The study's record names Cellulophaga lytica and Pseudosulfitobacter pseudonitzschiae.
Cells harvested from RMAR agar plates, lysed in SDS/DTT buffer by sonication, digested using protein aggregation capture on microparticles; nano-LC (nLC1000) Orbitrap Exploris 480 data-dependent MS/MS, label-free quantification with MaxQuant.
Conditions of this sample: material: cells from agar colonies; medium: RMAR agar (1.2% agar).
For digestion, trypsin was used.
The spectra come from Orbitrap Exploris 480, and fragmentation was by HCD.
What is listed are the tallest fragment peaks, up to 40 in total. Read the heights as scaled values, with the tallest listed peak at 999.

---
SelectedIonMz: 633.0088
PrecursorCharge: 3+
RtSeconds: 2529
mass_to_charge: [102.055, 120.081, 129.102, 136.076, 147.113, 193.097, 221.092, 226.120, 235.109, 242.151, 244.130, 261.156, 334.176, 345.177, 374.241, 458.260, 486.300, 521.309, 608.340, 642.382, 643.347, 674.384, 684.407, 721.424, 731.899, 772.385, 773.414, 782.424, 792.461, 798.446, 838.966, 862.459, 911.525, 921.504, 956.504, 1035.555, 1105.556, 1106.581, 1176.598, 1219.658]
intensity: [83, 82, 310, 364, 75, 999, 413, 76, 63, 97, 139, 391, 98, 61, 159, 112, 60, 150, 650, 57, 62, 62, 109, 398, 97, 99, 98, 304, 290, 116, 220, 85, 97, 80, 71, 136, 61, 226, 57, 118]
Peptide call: GYLTDKLANEAISFINK
Reliability: 99%
Modified residues: none
Molecular formula: C86H137N21O27
Calculated mass: 1895.9993 Da
Precursor error: +2.8 ppm
Share of listed intensity explained: 88%
Cleavages seen: 15 of 16
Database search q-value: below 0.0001
Protein match: Arylsulfatase (Celly_0410, F0RIB9)
Neutral mass: 1896.005 Da
Peak identities: a(2)+ at 193.097, y(5)+ at 608.340, b(2)+ at 221.092, y(6)+ at 721.424, y(2)+ at 261.156, immonium Y at 136.076, y(1)-H2O+ at 129.102, y(14)++ at 782.424, y(7)+ at 792.461, y(10)+ at 1106.581, y(15)++ at 838.966, y(3)+ at 374.241, y(4)+ at 521.309, y(2)-NH3+ at 244.130, y(9)+ at 1035.555, y(11)+ at 1219.658, internal-LTDK at 458.260, b(3)+ at 334.176, b(7)-H2O+ at 773.414, y(13)++ at 731.899, b(8)+ at 862.459, immonium E at 102.055, immonium F at 120.081, y(8)+ at 921.504, y(1)+ at 147.113, internal-SF at 235.109, y(12)++ at 674.384, b(10)+ at 1105.556, internal-TDK at 345.177, b(11)+ at 1176.598